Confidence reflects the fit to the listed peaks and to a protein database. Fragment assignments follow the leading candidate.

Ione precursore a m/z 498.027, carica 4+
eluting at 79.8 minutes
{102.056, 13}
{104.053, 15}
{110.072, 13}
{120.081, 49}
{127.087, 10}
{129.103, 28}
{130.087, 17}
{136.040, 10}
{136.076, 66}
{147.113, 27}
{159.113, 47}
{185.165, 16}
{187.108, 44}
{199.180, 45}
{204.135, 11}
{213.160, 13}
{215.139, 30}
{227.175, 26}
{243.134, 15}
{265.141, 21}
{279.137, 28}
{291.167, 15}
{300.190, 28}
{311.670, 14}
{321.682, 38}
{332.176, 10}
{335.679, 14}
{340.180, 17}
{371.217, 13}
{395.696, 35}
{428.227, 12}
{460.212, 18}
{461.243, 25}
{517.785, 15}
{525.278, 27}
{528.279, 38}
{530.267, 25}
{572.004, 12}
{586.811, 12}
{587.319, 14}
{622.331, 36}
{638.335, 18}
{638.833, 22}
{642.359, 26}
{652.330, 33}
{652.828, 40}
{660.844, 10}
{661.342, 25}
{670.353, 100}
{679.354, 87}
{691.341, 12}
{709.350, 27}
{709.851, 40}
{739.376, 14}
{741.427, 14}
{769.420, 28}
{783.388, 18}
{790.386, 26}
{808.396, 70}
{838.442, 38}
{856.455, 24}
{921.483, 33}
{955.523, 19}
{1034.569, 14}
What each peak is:
102.056 imm. E
110.072 imm. H
129.103 y1-H2O
130.087 y1-NH3
147.113 y1
185.165 int. LV-CO
187.108 y2-NH3
199.180 int. LL-CO
204.135 y2
213.160 int. LV
215.139 int. LE-CO
227.175 int. LL
243.134 int. LE
279.137 b5^2
291.167 y3
300.190 int. LVS
311.670 y6^2
335.679 b6^2
340.180 y7^2
395.696 y8-H2O^2
428.227 y4
460.212 b4
461.243 y9^2
517.785 y10^2
525.278 y5
622.331 y6
642.359 a6
661.342 y7-H2O
670.353 b6
679.354 y7
741.427 a7
769.420 b7
790.386 y8-H2O
808.396 y8
838.442 b8-H2O
856.455 b8
921.483 y9
955.523 b9
1034.569 y10
Sequence: SDRTPLVSVLLEGPPHSGK [confident]
Molecular formula: C87H145N25O28
Calculated mass: 1988.0691 Da
Bonds covered: 15 of 18
Neutral mass: 1988.079 Da
Cleavage: one end was not made by the enzyme
Order not fixed by the main ion series: S1-T4

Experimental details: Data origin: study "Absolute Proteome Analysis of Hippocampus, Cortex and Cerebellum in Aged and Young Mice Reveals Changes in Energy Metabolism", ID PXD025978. Sample origin: Mus musculus. The sample: strain: C57BL/10J; extract: SDS lysate, MED FASP LysC and trypsin digest. Protease: trypsin. MS instrument: Q Exactive HF | fragmentation: HCD.